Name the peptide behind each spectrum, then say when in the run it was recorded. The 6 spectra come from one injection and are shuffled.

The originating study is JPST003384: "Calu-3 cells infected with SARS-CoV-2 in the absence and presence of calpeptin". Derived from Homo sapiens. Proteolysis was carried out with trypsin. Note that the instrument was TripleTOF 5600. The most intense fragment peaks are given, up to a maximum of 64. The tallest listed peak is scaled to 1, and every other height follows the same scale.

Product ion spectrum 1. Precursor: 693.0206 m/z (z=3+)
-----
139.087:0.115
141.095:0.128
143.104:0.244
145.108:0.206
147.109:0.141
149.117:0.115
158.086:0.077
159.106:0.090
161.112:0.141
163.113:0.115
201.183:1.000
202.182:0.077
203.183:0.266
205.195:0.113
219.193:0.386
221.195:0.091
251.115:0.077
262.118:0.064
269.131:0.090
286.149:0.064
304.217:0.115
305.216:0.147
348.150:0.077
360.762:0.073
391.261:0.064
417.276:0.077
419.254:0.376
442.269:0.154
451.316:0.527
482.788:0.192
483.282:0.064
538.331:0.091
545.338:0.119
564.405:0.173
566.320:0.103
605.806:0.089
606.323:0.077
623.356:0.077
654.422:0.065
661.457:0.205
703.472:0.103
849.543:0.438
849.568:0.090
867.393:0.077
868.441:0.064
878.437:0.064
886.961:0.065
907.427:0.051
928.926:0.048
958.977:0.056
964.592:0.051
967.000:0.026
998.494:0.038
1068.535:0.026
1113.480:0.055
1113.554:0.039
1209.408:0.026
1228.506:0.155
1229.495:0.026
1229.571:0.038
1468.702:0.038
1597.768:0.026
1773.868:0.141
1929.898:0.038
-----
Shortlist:
1. (itraq8)-NFGEDMDDERLK(itraq8) | 99%
Peaks accounted for:
451.32	y1
564.41	y2
849.54	y4
482.79	y5²⁺
419.25	b1
566.32	b2
1113.48	b7
1228.51	b8
703.47	y3-NH3
606.32	b3-NH3
391.26	a1
538.33	a2
tR = 39.2 min

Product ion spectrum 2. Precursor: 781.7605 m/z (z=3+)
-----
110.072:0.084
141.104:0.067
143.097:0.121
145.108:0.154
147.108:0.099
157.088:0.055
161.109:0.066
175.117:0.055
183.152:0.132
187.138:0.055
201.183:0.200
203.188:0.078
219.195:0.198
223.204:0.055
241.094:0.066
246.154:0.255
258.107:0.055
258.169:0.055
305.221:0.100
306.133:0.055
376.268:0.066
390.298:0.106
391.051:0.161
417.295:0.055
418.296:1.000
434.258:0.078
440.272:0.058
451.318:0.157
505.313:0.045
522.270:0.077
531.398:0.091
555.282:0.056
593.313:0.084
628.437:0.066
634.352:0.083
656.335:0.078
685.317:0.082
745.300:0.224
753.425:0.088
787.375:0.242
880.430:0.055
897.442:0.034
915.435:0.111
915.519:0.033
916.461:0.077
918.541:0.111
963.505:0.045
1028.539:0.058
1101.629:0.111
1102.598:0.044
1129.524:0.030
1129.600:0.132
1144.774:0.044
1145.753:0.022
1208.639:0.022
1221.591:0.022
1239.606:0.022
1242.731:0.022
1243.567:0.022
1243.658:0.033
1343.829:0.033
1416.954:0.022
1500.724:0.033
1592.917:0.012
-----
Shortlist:
1. (itraq8)-IPLSQEEITLQGHAFEAR | 99%
Peaks accounted for:
175.12	y1
246.15	y2
522.27	y4
593.31	y5
787.38	y7
915.44	y8
1028.54	y9
1500.72	y13
963.51	y17²⁺
418.30	b1
628.44	b3
1101.63	b7
897.44	y8-H2O
390.30	a1
555.28	int(PLSQE)
110.07	immonium H
tR = 50.5 min

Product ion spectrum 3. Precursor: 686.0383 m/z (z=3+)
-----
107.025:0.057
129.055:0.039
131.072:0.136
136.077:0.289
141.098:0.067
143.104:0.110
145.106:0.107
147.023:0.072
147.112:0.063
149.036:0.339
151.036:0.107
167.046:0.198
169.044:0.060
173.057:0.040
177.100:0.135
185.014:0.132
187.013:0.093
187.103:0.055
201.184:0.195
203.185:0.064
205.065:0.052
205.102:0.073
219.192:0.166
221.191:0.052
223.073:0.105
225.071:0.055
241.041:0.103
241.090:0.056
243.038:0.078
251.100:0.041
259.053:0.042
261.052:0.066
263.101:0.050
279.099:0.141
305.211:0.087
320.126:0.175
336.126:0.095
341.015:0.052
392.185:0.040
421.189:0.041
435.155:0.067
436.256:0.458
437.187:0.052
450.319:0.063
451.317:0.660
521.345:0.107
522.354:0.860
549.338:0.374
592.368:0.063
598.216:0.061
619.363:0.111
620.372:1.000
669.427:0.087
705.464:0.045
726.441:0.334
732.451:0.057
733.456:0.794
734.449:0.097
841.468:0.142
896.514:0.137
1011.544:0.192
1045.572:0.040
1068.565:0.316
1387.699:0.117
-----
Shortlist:
1. (itraq8)-MLAIYDGFDGFAK(itraq8) | 99%
Peaks accounted for:
451.32	y1
522.35	y2
669.43	y3
726.44	y4
841.47	y5
1045.57	y7
436.26	b1
549.34	b2
620.37	b3
733.46	b4
896.51	b5
1011.54	b6
1068.57	b7
1387.70	b10
521.35	a2
705.46	a4
173.06	int(DG)
263.10	int(FD)
320.13	int(DGF)
136.08	immonium Y
305.21	whole tag
tR = 62.6 min

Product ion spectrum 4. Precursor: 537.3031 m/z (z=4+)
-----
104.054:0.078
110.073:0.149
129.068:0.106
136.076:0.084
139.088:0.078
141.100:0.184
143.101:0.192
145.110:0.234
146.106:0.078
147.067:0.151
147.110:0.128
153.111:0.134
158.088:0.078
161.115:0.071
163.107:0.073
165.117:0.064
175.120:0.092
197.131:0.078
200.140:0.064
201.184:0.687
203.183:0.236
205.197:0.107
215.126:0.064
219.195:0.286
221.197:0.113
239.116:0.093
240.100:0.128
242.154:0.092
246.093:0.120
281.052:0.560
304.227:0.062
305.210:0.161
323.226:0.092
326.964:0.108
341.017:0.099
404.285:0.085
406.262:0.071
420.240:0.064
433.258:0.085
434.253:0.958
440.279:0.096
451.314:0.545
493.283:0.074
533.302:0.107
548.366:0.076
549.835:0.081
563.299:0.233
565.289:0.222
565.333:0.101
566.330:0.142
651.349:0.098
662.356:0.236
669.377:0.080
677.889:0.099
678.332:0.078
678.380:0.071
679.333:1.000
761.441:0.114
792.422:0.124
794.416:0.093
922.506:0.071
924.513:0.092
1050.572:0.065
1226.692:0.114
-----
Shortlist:
1. (itraq8)-EMNIQQLTNYRK(itraq8) | 99%
Peaks accounted for:
451.31	y1
493.28	y5²⁺
549.84	y6²⁺
1226.69	y7
677.89	y8²⁺
434.25	b1
565.29	b2
679.33	b3
792.42	b4
669.38	y8-NH3²⁺
406.26	a1
651.35	a3
104.05	immonium M
136.08	immonium Y
305.21	whole tag
tR = 43.7 min

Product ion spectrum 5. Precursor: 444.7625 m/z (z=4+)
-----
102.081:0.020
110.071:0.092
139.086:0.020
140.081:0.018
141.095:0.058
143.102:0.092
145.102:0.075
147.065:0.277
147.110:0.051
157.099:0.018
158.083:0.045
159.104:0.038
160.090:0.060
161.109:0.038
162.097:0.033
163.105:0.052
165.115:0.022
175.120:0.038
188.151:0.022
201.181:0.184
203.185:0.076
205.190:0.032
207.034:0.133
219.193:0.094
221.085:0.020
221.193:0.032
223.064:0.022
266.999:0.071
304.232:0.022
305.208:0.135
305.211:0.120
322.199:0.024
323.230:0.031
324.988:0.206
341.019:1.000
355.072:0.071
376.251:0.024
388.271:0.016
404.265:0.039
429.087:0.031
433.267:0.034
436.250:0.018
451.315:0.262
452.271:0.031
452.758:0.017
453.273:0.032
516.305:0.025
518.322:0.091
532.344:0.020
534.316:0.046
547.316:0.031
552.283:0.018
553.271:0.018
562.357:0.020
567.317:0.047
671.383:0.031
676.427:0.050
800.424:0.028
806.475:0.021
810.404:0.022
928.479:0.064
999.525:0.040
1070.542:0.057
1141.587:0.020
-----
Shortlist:
1. (itraq8)-AASHEQAAAALK(itraq8) | 99%
Peaks accounted for:
451.32	y1
376.25	b1
534.32	b3
671.38	b4
800.42	b5
928.48	b6
999.53	b7
1070.54	b8
1141.59	b9
516.31	b3-H2O
110.07	immonium H
305.21	whole tag
tR = 29.7 min

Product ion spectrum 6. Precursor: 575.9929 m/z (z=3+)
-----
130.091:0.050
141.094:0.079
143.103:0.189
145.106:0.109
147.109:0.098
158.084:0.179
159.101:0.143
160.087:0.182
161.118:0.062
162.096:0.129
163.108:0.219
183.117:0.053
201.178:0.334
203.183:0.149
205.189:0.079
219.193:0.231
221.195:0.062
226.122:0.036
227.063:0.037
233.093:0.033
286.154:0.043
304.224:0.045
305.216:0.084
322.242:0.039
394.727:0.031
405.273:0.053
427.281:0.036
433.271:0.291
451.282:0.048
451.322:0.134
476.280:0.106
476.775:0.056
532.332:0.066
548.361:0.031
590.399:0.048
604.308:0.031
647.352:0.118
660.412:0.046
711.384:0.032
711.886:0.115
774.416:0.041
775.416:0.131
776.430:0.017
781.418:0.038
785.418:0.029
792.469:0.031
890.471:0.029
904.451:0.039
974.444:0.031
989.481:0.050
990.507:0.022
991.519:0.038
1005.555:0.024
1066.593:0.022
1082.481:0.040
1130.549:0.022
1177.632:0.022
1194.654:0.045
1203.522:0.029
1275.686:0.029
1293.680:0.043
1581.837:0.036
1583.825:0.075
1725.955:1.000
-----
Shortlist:
1. (itraq8)-QVQDESQRK(itraq8) | 99%
Peaks accounted for:
451.32	y1
476.28	y5²⁺
1066.59	y6
1194.65	y7
647.35	y8²⁺
433.27	b1
532.33	b2
775.42	b4
904.45	b5
991.52	b6
590.40	y2-NH3
1177.63	y7-NH3
1275.69	y8-H2O
405.27	a1
tR = 23.8 min